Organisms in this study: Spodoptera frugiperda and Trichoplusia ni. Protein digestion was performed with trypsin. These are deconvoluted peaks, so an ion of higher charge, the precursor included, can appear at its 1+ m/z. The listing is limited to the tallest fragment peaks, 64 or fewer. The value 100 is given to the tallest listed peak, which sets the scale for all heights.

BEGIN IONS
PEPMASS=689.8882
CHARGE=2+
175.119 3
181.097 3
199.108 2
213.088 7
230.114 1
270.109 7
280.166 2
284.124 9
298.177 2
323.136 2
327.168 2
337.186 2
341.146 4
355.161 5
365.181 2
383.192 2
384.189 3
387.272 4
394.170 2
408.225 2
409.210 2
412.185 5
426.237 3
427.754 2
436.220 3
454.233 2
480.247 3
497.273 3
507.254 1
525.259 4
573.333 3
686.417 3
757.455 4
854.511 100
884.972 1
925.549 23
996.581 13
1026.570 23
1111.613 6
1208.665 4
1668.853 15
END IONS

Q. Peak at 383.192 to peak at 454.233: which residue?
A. Spacing 71.041 -> alanine (A), residue mass 71.037.

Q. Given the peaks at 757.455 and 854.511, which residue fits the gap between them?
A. The difference is 97.056, which corresponds to proline (P), residue mass 97.053.

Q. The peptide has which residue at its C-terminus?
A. R = arginine.

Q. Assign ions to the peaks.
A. y1 at 175.119, y3 at 387.272, y5 at 573.333, y6 at 686.417, y7 at 757.455, y8 at 854.511, y8^2 at 427.754, y9 at 925.549, y10 at 996.581, y11 at 1111.613, y12 at 1208.665, b4 at 383.192, b5 at 454.233, b6 at 525.259, b4-18 at 365.181, b5-18 at 436.220, b6-18 at 507.254, a5 at 426.237, a6 at 497.273, internal PD at 213.088, internal GPD at 270.109, internal PDA at 284.124, internal GPDA at 341.146, internal PDAA at 355.161

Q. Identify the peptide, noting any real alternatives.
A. LGPDAAPALADLVR
Est. probability: 0.99

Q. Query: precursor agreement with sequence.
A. The error is +0.2 ppm relative to the theoretical m/z of 689.8881.

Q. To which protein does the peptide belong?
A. Leucine-rich repeat-containing protein DDB_G0290503 isoform X1 (LOC113509037, A0A7E5X4E8, Trichoplusia ni), residues 390 to 403.

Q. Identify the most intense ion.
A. m/z 854.511 is y8: the last 8 residues (PALADLVR), charge 1+.